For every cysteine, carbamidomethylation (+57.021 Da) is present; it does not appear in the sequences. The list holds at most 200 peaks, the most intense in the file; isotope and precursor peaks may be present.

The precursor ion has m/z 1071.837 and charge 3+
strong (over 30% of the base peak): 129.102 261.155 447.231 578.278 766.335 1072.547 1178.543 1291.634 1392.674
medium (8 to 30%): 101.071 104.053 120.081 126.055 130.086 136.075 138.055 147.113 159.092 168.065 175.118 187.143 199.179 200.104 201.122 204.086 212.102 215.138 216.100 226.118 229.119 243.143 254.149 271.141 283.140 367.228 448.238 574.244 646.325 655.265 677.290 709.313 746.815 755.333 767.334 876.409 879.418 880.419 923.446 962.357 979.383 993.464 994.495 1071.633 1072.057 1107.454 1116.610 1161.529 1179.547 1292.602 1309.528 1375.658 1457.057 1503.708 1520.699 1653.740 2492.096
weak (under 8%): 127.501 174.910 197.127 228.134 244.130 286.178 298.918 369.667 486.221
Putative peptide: GGGVNEYGNMGAMAVTLAQTLGQNLGMMWNK
Match confidence: high, 99%
Other possibilities: none found
Mods: none | Elemental formula: C136H217N39O43S4 | Cleavages seen: 16 of 30 | Protein's organism: Mus musculus | Precursor neutral mass: 3212.489 Da | Order not fixed by the main ion series: G1-V4, N5-Y7, G8-M10, G11-A12, M13-A14, V15-Q19, G22-Q23
Fragment ions:
147.11,y1
261.16,y2
447.23,y3
578.28,y4
709.31,y5
766.34,y6
879.42,y7
993.46,y8
1178.54,y10
1291.63,y11
646.33,y11 2+
1392.67,y12
271.14,b4
677.29,b7
979.38,b10
1107.45,b12
1309.53,b14
129.10,y1-H2O
130.09,y1-NH3
243.14,y2-H2O
244.13,y2-NH3
1161.53,y10-NH3
1375.66,y12-NH3
1503.71,y13-NH3
962.36,b10-NH3
187.14,int(TL-CO)
197.13,int(TL-H2O)
200.10,int(AQ)
201.12,int(VT)
215.14,int(TL)
228.13,int(NL)
286.18,int(TLA)
101.07,imm(Q)
104.05,imm(M)
136.08,imm(Y)
159.09,imm(W)
448.24,y3 iso1
767.33,y6 iso1
880.42,y7 iso1
1179.55,y10 iso1

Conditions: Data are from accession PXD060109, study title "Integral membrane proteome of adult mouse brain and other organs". Sample: Mus musculus. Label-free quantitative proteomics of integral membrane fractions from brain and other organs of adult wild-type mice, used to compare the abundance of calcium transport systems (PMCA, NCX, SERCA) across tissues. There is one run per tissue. Proteins were proteolysed with trypsin.